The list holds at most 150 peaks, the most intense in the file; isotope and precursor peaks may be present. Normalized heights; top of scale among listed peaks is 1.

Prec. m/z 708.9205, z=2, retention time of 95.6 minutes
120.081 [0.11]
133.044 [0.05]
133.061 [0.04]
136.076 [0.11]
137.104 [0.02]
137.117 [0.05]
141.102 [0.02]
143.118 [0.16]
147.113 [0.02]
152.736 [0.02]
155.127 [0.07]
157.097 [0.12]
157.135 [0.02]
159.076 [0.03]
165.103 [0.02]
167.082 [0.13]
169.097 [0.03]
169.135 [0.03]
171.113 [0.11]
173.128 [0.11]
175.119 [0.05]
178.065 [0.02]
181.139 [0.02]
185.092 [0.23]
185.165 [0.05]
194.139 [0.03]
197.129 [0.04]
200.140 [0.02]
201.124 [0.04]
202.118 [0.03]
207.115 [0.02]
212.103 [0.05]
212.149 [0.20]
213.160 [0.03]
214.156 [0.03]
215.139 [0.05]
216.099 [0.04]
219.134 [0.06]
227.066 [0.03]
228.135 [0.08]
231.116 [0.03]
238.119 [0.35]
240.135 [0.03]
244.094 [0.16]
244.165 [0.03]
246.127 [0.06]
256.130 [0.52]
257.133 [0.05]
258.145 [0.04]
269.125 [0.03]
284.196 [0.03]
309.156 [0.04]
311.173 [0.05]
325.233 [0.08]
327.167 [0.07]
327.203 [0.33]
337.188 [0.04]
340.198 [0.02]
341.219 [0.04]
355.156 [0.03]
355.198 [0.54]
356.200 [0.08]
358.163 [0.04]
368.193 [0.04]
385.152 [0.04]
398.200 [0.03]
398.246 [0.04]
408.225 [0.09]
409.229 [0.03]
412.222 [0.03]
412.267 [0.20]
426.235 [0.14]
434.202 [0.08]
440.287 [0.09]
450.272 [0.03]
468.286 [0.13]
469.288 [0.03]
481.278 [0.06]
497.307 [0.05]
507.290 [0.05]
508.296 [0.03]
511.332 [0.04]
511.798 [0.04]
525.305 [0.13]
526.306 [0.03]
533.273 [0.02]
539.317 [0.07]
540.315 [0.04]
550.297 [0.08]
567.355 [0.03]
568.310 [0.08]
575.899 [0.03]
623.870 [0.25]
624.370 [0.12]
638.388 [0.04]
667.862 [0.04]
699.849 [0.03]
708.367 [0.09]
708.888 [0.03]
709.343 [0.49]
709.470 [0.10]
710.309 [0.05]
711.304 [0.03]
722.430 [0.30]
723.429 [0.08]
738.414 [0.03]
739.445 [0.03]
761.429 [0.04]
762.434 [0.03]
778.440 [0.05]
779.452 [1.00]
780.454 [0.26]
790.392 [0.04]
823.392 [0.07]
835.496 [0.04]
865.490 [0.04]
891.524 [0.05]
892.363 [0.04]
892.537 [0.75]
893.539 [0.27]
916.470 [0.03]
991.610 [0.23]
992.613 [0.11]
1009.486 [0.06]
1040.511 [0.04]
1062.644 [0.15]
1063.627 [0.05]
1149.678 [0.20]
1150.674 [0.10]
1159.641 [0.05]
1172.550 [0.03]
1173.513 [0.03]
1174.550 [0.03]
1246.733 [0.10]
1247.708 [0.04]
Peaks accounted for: {"155.13": "y1 +K[+8.0142]", "212.15": "y2 +G", "325.23": "y3 +I", "412.27": "y4 +S", "511.33": "y5 +V", "722.43": "y7 +PN", "779.45": "y8 +G", "892.54": "y9 +L", "991.61": "y10 +V", "1062.64": "y11 +A", "1149.68": "y12 +S", "1246.73": "y13 +P", "623.87": "y13^2", "171.11": "b2 +VA", "355.20": "b4 +PS", "426.24": "b5 +A", "525.31": "b6 +V", "638.39": "b7 +L", "137.12": "y1-H2O", "194.14": "y2-H2O", "337.19": "b4-H2O", "408.23": "b5-H2O", "507.29": "b6-H2O", "143.12": "a2", "327.20": "a4", "497.31": "a6", "141.10": "internal AP-CO", "157.10": "internal PS-CO", "159.08": "internal SA", "167.08": "internal PS-H2O", "169.10": "internal AP", "173.13": "internal SI-CO", "185.09": "internal PS", "185.17": "internal VL-CO", "201.12": "internal SI", "212.10": "internal PN", "213.16": "internal VL", "238.12": "internal APS-H2O", "240.14": "internal SAV-H2O", "256.13": "internal APS", "258.15": "internal SAV", "269.13": "internal GPN", "284.20": "internal AVL", "311.17": "internal PNV", "327.17": "internal APSA", "341.22": "internal AVLG", "368.19": "internal GPNV", "468.29": "internal PSAVL", "568.31": "internal PNVSIG", "257.13": "internal APS 13C", "356.20": "b4 13C", "409.23": "b5-H2O 13C", "469.29": "internal PSAVL 13C", "508.30": "b6-H2O 13C", "526.31": "b6 13C", "624.37": "y13^2 13C", "723.43": "y7 13C", "780.45": "y8 13C", "893.54": "y9 13C", "992.61": "y10 13C", "1150.67": "y12 13C"}
Best hit: VAPSAVLGPNVSIGK[+8.0142]
Match confidence: 99%
Runners-up: none
PTMs: a heavy SILAC label on K15; Precursor mass error: +2.6 ppm; Matched intensity: 70%; Bonds covered: 12 of 14; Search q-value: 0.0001; Protein match: Mannose-1-phosphate guanylyltransferase regulatory subunit alpha (GMPPA, Q96IJ6); Residues: 295-309; Species: Homo sapiens; Stretches of unproven order: V1-A2, P9-N10

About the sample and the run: Taxon: Homo sapiens. Experimental condition: strain: MKN-74; material: cells; health: stomach cancer; fraction: fraction 7. The peptides result from digestion with trypsin. Instrument: Q Exactive, HCD.